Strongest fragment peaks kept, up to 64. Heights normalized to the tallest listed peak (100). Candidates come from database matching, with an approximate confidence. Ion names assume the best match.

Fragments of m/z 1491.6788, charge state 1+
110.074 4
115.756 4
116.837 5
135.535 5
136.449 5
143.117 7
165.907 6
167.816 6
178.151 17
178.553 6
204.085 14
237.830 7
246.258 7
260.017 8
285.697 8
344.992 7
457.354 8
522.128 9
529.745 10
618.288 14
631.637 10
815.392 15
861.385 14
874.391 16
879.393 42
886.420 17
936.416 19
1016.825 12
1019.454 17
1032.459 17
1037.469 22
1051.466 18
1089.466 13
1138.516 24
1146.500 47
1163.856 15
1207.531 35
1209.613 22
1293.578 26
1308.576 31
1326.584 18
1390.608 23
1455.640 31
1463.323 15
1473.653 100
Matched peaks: b7 at 618.288 | b10-H2O at 861.385 | y9 at 874.391 | b10 at 879.393 | b11 at 936.416 | b12-H2O at 1019.454 | y11 at 1032.459 | b12 at 1037.469 | y12 at 1089.466 | b13 at 1138.516 | y13 at 1146.500 | b14-H2O at 1207.531 | y14 at 1293.578 | b15-H2O at 1308.576 | b15 at 1326.584 | y15 at 1390.608 | p-H2O at 1473.653
Best match: TPFGGGTGGFGTTSTF [confident]
Modified residues: none; Chemical formula: C67H94N16O23; Precursor mass error: +2.5 ppm; Matched intensity: 61%; Bonds covered: 11 of 15; From protein: Nuclear pore complex protein Nup98-Nup96 (NUP98, P52948); Protein positions: 8-23; Residues the ladder does not order: G6-T7, G8-F10, S14-T15

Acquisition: Sample conditions: organism: Homo sapiens infected with Mycobacterium bovis BCG; strain: THP-1; material: macrophage-like cells (PMA-differentiated); treatment: infection with BCG-GFP; extract: HLA class I-bound peptides (W6/32 immunoprecipitation); fraction: pooled odd HPLC fractions. Digestion protocol: none (no protease). Measurements were performed with Orbitrap Fusion Lumos as the instrument.